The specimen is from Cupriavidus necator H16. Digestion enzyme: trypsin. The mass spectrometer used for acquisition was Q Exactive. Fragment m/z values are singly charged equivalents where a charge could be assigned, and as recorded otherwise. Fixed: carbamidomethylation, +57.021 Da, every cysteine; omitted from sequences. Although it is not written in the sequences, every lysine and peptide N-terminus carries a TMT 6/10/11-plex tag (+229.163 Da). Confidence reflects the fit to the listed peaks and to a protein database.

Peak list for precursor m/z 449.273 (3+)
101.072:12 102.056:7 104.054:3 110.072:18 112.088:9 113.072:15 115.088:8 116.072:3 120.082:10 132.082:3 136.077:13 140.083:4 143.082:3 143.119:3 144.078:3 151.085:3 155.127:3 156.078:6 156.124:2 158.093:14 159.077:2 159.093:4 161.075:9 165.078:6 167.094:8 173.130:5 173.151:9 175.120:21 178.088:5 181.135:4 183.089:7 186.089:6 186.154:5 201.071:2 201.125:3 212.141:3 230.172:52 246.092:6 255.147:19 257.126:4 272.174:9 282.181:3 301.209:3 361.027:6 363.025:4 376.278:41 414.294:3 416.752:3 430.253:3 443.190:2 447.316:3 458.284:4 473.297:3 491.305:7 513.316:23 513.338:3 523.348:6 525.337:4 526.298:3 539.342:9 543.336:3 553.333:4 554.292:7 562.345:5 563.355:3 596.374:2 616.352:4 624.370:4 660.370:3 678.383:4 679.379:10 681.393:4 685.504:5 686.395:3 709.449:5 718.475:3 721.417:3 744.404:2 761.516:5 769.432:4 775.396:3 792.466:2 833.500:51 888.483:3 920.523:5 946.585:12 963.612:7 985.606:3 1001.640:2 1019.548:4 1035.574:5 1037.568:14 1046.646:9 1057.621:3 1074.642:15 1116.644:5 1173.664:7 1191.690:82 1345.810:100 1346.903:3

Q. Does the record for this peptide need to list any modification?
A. Negative.

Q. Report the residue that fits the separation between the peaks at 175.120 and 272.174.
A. The residue matching the gap of 97.054 is proline (P), residue mass 97.053.

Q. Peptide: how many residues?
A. Residue count: 7.

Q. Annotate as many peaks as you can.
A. y1 +R = 175.12; y2 +P = 272.17; y4 +LQ = 513.32; y6 +KD = 985.61; b2 +MK = 718.48; b3 +D = 833.50; b4 +L = 946.59; b5 +Q = 1074.64; y1-NH3 = 158.09; y2-NH3 = 255.15; b5-NH3 = 1057.62; a5 = 1046.65; prec = 1345.81; imm Q = 101.07; imm M = 104.05; imm R-NH3 = 112.09; whole tag = 230.17

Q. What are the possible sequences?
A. MKDLQPR
Estimated confidence: 0.99
Could also be: n/a

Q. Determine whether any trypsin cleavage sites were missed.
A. Yes; the enzyme missed 1, after K2.

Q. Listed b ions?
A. b2, b3, b4 and b5.